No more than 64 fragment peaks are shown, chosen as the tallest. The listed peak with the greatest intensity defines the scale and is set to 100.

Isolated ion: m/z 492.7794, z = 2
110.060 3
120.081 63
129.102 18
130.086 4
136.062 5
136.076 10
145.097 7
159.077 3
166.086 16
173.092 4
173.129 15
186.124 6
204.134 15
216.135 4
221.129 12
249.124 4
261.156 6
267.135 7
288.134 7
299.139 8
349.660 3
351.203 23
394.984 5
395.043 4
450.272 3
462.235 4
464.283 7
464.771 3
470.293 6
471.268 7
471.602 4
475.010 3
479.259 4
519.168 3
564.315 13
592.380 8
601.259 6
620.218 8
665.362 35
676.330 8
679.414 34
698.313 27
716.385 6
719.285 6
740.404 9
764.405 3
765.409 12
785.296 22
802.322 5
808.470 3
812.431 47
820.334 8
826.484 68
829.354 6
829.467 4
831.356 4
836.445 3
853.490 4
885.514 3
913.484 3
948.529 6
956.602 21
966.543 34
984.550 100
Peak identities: y2 +GK 204.134, y3 +F 351.203, y4 +L 464.283, y5 +K 592.380, y6 +S 679.414, y7 +F 826.484, b2 +GT 159.077, y1-18 129.102, y1-17 130.086, y2-18 186.124, y7-18 808.470, b3-18 288.134, b7-17 764.405, p 984.550, F immonium 120.081
Candidate: GTFSKLFGK
Probability correct: 99%
Also possible: none
Mods: none
Formula: C47H73N11O12
Theoretical neutral mass: 983.5440 Da
Species: Homo sapiens
Measured neutral mass: 983.544 Da
Further peaks fit a co-eluting peptide: ATFTNVFGK [z=2] - b2 173.092, y4 450.272, y5 564.315, y6 665.362, y7 812.431, y8 913.484

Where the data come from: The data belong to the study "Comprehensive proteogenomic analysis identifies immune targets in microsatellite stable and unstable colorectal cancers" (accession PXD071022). The sample under study is from Homo sapiens. Sample conditions: material: primary tumor tissue (colon); clinical group: colorectal adenocarcinoma; extract: HLA class I peptides (W6/32 immunoprecipitation). These are peptides measured without any protease digest. Spectrometer: Orbitrap Ascend.